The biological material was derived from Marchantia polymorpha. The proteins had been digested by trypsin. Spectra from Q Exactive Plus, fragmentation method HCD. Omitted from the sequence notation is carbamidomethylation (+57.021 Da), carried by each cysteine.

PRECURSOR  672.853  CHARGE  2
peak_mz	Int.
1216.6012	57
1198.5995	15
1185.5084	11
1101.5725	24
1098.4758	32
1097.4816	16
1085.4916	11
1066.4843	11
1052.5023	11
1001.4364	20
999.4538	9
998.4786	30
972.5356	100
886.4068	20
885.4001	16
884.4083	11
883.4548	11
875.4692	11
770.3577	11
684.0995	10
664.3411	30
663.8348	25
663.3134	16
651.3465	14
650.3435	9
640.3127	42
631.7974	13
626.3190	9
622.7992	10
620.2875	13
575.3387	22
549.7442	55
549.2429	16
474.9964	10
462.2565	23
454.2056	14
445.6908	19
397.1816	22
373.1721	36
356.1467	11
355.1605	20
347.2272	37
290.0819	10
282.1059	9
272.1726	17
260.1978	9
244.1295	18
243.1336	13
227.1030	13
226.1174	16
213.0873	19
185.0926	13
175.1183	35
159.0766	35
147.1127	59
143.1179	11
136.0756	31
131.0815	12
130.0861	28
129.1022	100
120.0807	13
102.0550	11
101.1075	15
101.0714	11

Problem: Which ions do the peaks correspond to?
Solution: 101.1075 = a1 | 102.0550 = E immonium | 129.1022 = y1-H2O | 130.0861 = y1-NH3 | 147.1127 = y1 | 185.0926 = internal PS | 226.1174 = b2-H2O | 227.1030 = b2-NH3 | 244.1295 = b2 | 260.1978 = y2 | 347.2272 = y3 | 355.1605 = b3-H2O | 356.1467 = b3-NH3 | 373.1721 = b3 | 462.2565 = y4 | 575.3387 = y5 | 664.3411 = precursor-NH3^2 | 770.3577 = b7 | 875.4692 = y8 | 883.4548 = b8 | 972.5356 = y9 | 998.4786 = b9 | 1085.4916 = b10 | 1101.5725 = y10 | 1198.5995 = b11 | 1216.6012 = y11

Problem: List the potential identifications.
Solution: KDEPSNVIDSLK
How sure: very high
Other possibilities: none in contention